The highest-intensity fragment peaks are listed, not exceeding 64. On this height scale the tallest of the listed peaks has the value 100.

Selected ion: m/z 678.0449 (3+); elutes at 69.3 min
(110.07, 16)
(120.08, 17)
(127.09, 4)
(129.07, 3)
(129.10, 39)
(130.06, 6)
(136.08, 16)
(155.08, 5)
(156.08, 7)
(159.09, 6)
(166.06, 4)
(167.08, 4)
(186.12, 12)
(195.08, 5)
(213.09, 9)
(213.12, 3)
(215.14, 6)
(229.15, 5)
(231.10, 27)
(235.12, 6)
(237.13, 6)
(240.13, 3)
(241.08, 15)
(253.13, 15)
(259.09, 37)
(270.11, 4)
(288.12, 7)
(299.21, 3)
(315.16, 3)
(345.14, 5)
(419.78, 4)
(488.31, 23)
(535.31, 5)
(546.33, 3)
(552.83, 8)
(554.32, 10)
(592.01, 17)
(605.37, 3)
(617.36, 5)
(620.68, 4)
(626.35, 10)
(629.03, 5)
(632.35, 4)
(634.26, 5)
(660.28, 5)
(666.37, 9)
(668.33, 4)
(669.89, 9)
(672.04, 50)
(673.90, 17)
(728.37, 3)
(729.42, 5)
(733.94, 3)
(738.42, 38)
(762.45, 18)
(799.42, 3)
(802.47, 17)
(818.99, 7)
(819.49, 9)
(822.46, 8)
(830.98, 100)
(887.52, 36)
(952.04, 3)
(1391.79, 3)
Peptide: EEIGKELEELRARLLPH 0.99
Formula: C89H150N26O28 | Explained intensity: 65% | Bond coverage: 11 of 16 | Protein match: Apolipoprotein A-IV (APOA4, P06727) | Precursor neutral mass: 2031.113 Da
Ion assignments:
110.07  imm. H
156.08  y1
186.12  int(GK)
231.10  a2
235.12  y2-H2O
241.08  b2-H2O
253.13  y2
259.09  b2
299.21  int(IGK)
315.16  int(GKE)
488.31  y8²⁺
552.83  y9²⁺
554.32  y14³⁺
592.01  y15³⁺
617.36  y10²⁺
668.33  b6-H2O
672.04  p-H2O³⁺
673.90  y11²⁺
729.42  y12-H2O²⁺
738.42  y12²⁺
799.42  b7
802.47  y13²⁺
822.46  y14-NH3²⁺
830.98  y14²⁺
887.52  y15²⁺
952.04  y16²⁺

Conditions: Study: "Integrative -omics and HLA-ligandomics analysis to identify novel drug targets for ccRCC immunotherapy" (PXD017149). Sample: Homo sapiens. Conditions of this sample: material: tumor tissue; clinical group: clear cell renal cell carcinoma; extract: HLA class II peptides (Tü39 and L243 immunoprecipitation). Undigested sample; no protease applied. Mass spectrometer: LTQ Orbitrap. Fragmentation method: HCD.